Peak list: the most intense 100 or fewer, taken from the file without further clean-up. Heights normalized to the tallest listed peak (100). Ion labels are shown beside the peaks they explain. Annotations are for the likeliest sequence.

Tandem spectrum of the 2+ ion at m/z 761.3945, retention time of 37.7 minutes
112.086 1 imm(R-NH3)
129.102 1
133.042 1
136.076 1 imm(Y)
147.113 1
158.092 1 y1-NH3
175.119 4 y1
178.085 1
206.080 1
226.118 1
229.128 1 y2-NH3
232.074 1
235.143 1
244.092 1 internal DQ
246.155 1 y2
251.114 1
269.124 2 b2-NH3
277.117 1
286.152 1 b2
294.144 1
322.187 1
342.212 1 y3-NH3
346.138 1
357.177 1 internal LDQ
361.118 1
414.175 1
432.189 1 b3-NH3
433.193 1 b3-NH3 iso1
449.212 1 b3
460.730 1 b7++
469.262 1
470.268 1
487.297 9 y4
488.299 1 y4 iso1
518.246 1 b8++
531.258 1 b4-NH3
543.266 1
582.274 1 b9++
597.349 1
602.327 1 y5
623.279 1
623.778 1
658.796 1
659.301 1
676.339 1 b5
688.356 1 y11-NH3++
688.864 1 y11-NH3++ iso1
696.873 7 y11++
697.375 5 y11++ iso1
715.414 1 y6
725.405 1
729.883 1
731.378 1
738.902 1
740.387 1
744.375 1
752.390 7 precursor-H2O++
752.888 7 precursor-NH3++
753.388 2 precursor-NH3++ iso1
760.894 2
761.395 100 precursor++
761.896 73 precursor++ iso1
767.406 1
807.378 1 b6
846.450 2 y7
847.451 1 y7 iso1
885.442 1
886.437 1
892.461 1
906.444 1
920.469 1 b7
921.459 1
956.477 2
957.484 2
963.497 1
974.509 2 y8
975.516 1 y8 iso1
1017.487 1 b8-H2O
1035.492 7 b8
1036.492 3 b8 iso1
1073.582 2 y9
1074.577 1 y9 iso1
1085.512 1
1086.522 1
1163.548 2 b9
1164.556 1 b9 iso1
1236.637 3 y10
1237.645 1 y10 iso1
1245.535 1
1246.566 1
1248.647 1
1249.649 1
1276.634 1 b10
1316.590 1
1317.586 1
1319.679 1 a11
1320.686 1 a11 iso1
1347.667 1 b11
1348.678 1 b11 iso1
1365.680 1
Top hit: ERYVQMLDQIAR
Est. probability: 0.99
Runners-up: -
Chemical formula: C65H108N20O20S
Theoretical neutral mass: 1520.7769 Da
Bonds covered: 11 of 11

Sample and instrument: The peptide ions were fragmented by HCD. Source: synthetic peptides.